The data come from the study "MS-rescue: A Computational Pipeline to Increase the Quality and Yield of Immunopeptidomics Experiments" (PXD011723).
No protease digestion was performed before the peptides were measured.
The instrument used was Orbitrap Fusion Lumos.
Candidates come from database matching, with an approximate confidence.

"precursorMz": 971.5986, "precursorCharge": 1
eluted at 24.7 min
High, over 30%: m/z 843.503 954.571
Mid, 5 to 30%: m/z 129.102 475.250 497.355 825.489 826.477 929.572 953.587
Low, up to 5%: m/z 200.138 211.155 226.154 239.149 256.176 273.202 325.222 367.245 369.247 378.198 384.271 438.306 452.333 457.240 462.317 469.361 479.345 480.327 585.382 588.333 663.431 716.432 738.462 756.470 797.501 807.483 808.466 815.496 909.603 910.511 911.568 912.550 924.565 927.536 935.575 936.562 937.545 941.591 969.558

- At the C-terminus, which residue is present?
  It is lysine (K).

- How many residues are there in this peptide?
  9 amino acid residues.

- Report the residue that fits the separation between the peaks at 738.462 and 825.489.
  With a residue mass of 87.032, serine (S) matches the gap of 87.027.

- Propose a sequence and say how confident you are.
  1. RVKLPSGSK 0.99

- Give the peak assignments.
  * 378.198 = y4
* 475.250 = y5
* 588.333 = y6
* 716.432 = y7
* 815.496 = y8
* 256.176 = b2
* 384.271 = b3
* 497.355 = b4
* 738.462 = b7
* 825.489 = b8
* 129.102 = y1-H2O
* 457.240 = y5-H2O
* 479.345 = b4-H2O
* 480.327 = b4-NH3
* 663.431 = b6-H2O
* 807.483 = b8-H2O
* 808.466 = b8-NH3
* 469.361 = a4
* 797.501 = a8
* 953.587 = prec-H2O
* 954.571 = prec-NH3
* 438.306 = int VKLP

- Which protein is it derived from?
  Large ribosomal subunit protein uL2 (RPL8, P62917), residues 147 to 155.